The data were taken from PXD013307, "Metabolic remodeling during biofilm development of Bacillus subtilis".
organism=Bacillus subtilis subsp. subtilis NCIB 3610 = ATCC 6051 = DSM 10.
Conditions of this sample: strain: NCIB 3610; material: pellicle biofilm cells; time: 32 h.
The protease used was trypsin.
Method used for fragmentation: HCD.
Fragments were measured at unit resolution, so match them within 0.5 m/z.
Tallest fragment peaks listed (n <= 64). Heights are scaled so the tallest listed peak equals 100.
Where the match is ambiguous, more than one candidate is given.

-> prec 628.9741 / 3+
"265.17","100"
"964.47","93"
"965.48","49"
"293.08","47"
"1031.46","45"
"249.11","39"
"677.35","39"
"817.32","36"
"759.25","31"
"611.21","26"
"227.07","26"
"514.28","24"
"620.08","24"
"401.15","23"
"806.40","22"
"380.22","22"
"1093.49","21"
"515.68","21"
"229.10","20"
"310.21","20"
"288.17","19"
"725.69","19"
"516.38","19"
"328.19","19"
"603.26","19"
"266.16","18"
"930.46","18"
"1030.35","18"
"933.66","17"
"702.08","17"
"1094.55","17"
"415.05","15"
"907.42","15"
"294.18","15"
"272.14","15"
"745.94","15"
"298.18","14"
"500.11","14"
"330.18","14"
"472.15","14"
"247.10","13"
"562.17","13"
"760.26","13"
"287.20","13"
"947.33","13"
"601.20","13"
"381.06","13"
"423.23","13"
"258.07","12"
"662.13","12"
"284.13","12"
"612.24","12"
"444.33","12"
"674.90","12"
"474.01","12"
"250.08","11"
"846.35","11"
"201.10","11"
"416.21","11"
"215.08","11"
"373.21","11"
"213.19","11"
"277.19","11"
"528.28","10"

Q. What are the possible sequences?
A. EYFTGQEPSSPSMALLK (prob. 0.99)

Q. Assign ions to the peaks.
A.
- 265.17: a2+
- 293.08: b2+
- 373.21: y3+
- 444.33: y4+
- 515.68: y10++
- 759.25: y7+
- 760.26: y7+ isotope
- 846.35: y8+
- 933.66: y9+

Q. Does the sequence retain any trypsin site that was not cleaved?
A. No.